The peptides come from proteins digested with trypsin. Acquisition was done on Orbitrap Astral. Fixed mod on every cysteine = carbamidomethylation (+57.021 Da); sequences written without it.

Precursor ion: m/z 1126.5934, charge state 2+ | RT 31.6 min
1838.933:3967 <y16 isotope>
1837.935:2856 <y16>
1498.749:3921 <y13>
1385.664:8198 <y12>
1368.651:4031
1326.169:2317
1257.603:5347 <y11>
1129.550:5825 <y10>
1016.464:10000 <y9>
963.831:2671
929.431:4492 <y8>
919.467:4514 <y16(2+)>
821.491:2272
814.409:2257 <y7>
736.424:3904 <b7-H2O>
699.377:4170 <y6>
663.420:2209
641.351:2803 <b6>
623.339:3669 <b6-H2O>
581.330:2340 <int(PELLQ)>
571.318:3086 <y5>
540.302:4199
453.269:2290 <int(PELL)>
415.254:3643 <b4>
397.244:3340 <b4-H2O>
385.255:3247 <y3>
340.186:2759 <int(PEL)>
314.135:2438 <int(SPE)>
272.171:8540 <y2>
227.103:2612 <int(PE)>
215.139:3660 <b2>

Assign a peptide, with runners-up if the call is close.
{"LTISPELLQQLSDDQGELPR": "very high"}

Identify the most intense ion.
At m/z 1016.464: y9, corresponding to the last 9 residues (SDDQGELPR), charge 1+.

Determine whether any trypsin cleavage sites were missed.
Count: 0.

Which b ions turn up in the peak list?
b2, b4 and b6.